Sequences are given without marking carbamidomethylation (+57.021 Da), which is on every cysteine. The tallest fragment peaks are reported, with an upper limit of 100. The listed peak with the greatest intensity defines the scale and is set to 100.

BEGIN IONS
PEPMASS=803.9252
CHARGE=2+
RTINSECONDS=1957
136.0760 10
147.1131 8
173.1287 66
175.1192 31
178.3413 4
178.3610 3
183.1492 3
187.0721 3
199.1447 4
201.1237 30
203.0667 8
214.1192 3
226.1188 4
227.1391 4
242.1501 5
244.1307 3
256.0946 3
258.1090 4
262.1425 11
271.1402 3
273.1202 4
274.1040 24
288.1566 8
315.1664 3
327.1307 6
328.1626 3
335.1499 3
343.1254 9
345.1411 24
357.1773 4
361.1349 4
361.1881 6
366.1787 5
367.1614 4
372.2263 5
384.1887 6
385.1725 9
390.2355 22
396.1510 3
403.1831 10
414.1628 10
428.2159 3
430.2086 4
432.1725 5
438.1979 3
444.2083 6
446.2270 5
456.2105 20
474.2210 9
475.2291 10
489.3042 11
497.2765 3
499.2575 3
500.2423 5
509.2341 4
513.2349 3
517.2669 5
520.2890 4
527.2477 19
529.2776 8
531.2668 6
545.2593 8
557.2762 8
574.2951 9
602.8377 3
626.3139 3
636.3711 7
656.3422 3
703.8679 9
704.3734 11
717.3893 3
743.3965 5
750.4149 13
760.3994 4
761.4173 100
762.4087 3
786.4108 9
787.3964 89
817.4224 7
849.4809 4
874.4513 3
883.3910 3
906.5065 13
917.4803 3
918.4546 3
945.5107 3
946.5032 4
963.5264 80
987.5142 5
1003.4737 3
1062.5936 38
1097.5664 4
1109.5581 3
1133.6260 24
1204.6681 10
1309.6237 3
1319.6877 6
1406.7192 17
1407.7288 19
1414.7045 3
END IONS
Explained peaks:
m/z 147.1131: y(1) +K
m/z 262.1425: y(2) +D
m/z 390.2355: y(3) +K
m/z 489.3042: y(4) +V
m/z 636.3711: y(5) +F
m/z 750.4149: y(6) +N
m/z 849.4809: y(7) +V
m/z 906.5065: y(8) +G
m/z 963.5264: y(9) +G
m/z 1062.5936: y(10) +V
m/z 1133.6260: y(11) +A
m/z 1204.6681: y(12) +A
m/z 602.8377: y(12)^2
m/z 1319.6877: y(13) +D
m/z 1406.7192: y(14) +S
m/z 703.8679: y(14)^2
m/z 201.1237: b(2) +SI
m/z 288.1566: b(3) +S
m/z 403.1831: b(4) +D
m/z 474.2210: b(5) +A
m/z 545.2593: b(6) +A
m/z 244.1307: y(2)-18
m/z 372.2263: y(3)-18
m/z 945.5107: y(9)-18
m/z 946.5032: y(9)-17
m/z 385.1725: b(4)-18
m/z 456.2105: b(5)-18
m/z 527.2477: b(6)-18
m/z 626.3139: b(7)-18
m/z 173.1287: a(2)
m/z 446.2270: a(5)
m/z 187.0721: internal DA
m/z 203.0667: internal SD
m/z 214.1192: internal VN
m/z 242.1501: internal AAV
m/z 256.0946: internal SDA-18
m/z 258.1090: internal DAA
m/z 271.1402: internal GVN
m/z 274.1040: internal SDA
m/z 328.1626: internal GGVN
m/z 345.1411: internal SDAA
m/z 357.1773: internal DAAV
m/z 361.1881: internal VNF
m/z 704.3734: y(14)^2 iso1
m/z 1407.7288: y(14) iso1
Peptide candidates:
  SISDAAVGGVNFVKDK (prob. 99%)
Molecular formula: C70H115N19O24
Precursor error: -0.2 ppm
Cleavages seen: 14 of 15
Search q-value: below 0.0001
Precursor neutral mass: 1605.836 Da

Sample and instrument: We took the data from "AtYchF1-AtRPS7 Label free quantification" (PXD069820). This sample is of Arabidopsis thaliana origin. Digest: trypsin. The fragmentation method was HCD, and the measurements were made on Orbitrap Fusion Lumos.